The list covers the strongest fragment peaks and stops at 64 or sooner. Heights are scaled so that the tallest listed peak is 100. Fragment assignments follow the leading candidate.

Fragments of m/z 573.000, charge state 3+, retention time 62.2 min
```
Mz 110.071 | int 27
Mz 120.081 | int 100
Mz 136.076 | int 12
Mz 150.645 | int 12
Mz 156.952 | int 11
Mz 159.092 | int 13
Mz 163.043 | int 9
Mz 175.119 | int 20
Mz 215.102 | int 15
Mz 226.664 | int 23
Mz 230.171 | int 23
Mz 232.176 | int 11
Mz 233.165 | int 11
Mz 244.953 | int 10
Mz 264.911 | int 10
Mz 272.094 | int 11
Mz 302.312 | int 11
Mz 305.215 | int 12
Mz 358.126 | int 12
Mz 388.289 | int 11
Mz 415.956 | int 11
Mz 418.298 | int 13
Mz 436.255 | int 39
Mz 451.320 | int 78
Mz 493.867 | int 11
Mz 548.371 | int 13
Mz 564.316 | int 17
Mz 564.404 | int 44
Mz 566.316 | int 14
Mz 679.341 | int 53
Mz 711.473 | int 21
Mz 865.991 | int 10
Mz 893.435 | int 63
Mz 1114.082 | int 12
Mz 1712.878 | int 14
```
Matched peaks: 120.081 is imm(F); 215.102 is int DV; 305.215 is whole tag; 436.255 is b1; 451.320 is y1; 564.316 is b2; 564.404 is y2; 679.341 is b3; 711.473 is y3; 893.435 is b5
Top candidate: [+304.2071]-MQDVDLFIK[+304.2071] [99%]
PTMs: a TMTpro tag on the N-terminus and a TMTpro tag on K9; Chemical formula: C66[13C]14H131N13[15N]4O21S; Monoisotopic mass: 1715.9777 Da; Share of listed intensity explained: 57%; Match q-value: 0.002; Observed mass: 1715.978 Da; Stretches of unproven order: V4-D5

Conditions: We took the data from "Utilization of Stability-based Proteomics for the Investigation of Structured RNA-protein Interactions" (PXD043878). The sample is from Homo sapiens. Sample conditions: strain: LNCaP; material: nuclear lysate. Cleavage enzyme: trypsin. The mass spectrometer used was Orbitrap Exploris 480, with HCD as the fragmentation method.